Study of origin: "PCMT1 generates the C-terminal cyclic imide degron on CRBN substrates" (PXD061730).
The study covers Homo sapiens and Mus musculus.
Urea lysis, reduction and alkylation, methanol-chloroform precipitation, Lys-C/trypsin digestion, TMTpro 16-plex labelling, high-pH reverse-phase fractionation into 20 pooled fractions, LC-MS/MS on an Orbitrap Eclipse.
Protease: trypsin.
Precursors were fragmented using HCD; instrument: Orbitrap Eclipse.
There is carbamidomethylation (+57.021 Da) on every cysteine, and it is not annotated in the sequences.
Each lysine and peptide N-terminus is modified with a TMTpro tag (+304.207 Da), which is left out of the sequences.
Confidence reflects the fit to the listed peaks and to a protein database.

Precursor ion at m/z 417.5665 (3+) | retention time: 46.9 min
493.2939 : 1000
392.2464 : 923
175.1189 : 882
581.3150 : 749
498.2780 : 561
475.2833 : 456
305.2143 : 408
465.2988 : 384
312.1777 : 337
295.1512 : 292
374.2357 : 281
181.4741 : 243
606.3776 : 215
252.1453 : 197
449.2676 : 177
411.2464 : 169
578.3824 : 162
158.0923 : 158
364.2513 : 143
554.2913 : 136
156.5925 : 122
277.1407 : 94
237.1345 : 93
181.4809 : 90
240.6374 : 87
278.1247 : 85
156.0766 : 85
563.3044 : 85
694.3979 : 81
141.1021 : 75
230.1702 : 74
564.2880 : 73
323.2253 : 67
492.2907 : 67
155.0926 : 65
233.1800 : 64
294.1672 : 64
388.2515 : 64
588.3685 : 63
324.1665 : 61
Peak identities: 175.1189: y1, 312.1777: y2, 156.5925: y2²⁺, 411.2464: y3, 498.2780: y4, 392.2464: b1, 493.2939: b2, 606.3776: b3, 158.0923: y1-NH3, 294.1672: y2-H2O, 295.1512: y2-NH3, 240.6374: y4-H2O²⁺, 581.3150: y5-CH4SO, 694.3979: y6-CH4SO, 475.2833: b2-H2O, 588.3685: b3-H2O, 364.2513: a1, 465.2988: a2, 578.3824: a3, 237.1345: internal VH, 324.1665: internal SVH, 305.2143: whole tag
Suggested sequence: STIM(+15.99)SVHR (very high, 99%)
Modifications: oxidation on M4 | Molecular formula: C46[13C]7H92N14[15N]2O16S | Calculated monoisotopic mass: 1249.6773 Da | Mass error: +0.3 ppm | Bond coverage: 7 of 7 | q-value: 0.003 | Source protein: ATP synthase peripheral stalk subunit OSCP, mitochondrial (Atp5po, Q9DB20) | Position in protein: 129-136 | Peptide ends: one end was not made by the enzyme | Residues whose order the peaks leave open: none